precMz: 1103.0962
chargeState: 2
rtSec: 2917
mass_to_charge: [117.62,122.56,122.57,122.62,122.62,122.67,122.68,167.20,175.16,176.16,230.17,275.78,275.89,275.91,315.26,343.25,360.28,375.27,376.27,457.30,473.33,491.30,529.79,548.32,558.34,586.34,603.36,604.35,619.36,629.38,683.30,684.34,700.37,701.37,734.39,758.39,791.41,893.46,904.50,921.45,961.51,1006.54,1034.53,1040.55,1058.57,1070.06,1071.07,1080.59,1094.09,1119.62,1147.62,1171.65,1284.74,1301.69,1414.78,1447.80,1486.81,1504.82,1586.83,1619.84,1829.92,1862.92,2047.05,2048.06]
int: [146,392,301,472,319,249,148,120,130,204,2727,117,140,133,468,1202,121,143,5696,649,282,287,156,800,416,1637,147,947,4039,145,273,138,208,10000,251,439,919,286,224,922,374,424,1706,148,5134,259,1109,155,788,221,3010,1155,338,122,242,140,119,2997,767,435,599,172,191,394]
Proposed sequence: [TMT6plex]-LNEN[Deamidated]GYILPGLGDAGDK[TMT6plex]
Assignment confidence: 99%
Runners-up: none in contention
Elemental formula: C92[13C]8H159N21[15N]2O32; Monoisotopic mass: 2204.1731 Da; Precursor error: +2.2 ppm; Explained intensity: 87%; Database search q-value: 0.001; Source protein: Uracil phosphoribosyltransferase (upp, A0A6P1ZEZ9); Measured neutral mass: 2204.178 Da; Stretches of unproven order: none
Peaks accounted for:
230.17	whole tag
315.26	a1
343.25	b1
376.27	y1
457.30	b2
491.30	y2
529.79	y9++
548.32	y3
558.34	a3
586.34	b3
619.36	y4
684.34	b4-NH3
701.37	b4
734.39	y5
758.39	b5
791.41	y6
893.46	a6
904.50	y7
921.45	b6
961.51	y8
1006.54	a7
1034.53	b7
1040.55	y9-H2O
1058.57	y9
1094.09	precursor-H2O++
1119.62	a8
1147.62	b8
1171.65	y10
1284.74	y11
1301.69	b10
1414.78	b11
1447.80	y12
1486.81	y13-H2O
1504.82	y13
1586.83	b13
1619.84	y14
1829.92	b16
1862.92	y16

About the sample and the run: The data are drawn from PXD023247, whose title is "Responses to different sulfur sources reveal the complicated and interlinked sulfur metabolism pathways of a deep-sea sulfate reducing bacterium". The origin of the sample is Oceanidesulfovibrio marinus. Sample conditions: run type: fraction series; strain: CS1; material: cells. Cleaved with trypsin. The mass spectrometer used was Q Exactive Plus, with HCD as the fragmentation method.